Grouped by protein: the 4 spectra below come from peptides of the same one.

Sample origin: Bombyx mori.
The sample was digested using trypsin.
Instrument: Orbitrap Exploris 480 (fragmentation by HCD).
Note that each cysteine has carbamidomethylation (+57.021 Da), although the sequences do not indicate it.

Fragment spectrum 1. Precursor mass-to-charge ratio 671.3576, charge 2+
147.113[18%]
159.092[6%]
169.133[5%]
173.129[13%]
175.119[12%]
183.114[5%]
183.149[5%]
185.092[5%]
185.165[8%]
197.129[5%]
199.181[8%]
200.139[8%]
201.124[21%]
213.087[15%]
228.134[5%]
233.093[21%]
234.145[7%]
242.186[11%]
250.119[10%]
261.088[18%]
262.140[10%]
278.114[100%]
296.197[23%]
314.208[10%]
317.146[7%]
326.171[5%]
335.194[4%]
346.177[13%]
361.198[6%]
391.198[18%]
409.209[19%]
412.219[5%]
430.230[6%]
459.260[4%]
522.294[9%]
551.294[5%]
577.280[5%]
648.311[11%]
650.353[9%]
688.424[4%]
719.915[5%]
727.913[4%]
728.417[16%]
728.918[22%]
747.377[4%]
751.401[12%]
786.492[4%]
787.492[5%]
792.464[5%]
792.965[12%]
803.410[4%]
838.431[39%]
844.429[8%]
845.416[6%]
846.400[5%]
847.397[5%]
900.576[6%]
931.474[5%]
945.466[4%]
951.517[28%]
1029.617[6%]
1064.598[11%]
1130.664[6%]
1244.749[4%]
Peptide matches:
- YNILSTGALFDK [almost certain]
What each peak is: y1 = 147.113; internal LS-28 = 173.129; internal LS-18 = 183.114; internal NI-28 = 200.139; internal LS = 201.124; internal NI = 228.134; a2 = 250.119; b2-17 = 261.088; y2 = 262.140; b2 = 278.114; internal ILS-18 = 296.197; internal ILS = 314.208; internal STGA = 317.146; b3 = 391.198; y3 = 409.209; y4 = 522.294; y6 = 650.353; y7 = 751.401; y8 = 838.431; y9 = 951.517; y10 = 1064.598

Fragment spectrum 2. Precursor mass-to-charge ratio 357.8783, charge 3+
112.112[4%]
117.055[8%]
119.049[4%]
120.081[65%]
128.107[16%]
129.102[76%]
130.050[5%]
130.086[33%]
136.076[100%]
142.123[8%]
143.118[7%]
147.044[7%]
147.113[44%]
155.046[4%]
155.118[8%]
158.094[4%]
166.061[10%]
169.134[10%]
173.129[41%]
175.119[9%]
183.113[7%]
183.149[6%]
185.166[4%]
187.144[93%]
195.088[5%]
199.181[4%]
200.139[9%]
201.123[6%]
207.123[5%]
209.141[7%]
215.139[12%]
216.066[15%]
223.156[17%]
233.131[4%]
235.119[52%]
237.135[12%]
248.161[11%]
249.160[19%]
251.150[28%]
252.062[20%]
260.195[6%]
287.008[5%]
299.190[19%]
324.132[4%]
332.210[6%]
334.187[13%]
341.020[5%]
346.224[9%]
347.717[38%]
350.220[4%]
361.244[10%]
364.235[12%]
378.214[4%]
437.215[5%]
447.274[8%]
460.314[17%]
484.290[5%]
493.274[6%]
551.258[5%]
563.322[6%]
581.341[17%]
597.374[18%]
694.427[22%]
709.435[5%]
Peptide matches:
- TLYPHVLTK [almost certain]
What each peak is: y1-18 = 129.102; y1-17 = 130.086; immonium Y = 136.076; y1 = 147.113; a2 = 187.144; b2 = 215.139; y2 = 248.161; y5^2+ = 299.190; internal PHV = 334.187; y6^2+ = 347.717; internal HVL = 350.220; y3 = 361.244; internal PHVL = 447.274; y4 = 460.314; y5 = 597.374; y6 = 694.427

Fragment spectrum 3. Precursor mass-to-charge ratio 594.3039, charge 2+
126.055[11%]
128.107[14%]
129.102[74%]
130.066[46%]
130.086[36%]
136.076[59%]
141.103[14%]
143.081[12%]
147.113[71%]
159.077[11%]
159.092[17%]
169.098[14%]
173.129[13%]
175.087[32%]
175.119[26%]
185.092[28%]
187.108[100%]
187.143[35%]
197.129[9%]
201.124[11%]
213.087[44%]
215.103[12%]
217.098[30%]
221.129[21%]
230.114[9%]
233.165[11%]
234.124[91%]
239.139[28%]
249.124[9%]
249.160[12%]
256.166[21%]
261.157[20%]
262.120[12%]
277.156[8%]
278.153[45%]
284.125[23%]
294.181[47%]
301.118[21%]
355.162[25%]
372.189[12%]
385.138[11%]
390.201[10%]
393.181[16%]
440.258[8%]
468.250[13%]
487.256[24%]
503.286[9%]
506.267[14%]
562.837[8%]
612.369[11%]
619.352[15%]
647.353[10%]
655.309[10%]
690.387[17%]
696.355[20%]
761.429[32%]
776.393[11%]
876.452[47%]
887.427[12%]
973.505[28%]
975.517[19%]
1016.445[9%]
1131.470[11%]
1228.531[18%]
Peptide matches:
- DVPDAALLDMK [almost certain]
What each peak is: y1-18 = 129.102; y1-17 = 130.086; y1 = 147.113; a2 = 187.108; b2 = 215.103; internal AAL = 256.166; y2 = 278.153; internal PDA = 284.125; internal PDAA = 355.162; y3 = 393.181; internal PDAAL = 468.250; y9^2+ = 487.256; y4 = 506.267; y5 = 619.352; y6 = 690.387; y7 = 761.429; y8 = 876.452; y9 = 973.505

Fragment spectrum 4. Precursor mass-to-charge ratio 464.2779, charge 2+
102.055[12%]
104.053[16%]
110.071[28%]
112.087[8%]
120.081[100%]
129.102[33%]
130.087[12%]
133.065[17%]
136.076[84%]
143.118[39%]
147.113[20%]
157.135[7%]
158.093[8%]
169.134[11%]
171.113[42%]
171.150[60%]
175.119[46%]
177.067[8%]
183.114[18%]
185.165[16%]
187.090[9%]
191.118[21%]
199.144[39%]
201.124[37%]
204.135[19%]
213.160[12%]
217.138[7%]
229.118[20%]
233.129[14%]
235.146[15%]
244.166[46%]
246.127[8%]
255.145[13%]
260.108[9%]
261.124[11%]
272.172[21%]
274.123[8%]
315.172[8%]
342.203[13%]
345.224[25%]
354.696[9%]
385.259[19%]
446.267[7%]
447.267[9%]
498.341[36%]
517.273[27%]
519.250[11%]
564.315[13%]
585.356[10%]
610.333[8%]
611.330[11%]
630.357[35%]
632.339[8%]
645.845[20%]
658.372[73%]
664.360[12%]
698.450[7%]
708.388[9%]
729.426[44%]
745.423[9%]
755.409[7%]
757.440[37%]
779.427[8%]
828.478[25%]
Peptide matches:
- VAVCILPR [almost certain]
What each peak is: immonium R-17 = 112.087; a2 = 143.118; y1-17 = 158.093; b2 = 171.113; y1 = 175.119; y2-17 = 255.145; y2 = 272.172; y3 = 385.259; y4 = 498.341; y5 = 658.372; y6 = 757.440; y7 = 828.478

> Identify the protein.
Uncharacterized protein (A0A8R1WHV7).

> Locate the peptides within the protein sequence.
TLYPHVLTK (469-477), YNILSTGALFDK (740-751), VAVCILPR (817-824), DVPDAALLDMK (838-848).

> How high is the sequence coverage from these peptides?
40 of the 1282 residues, or 3%.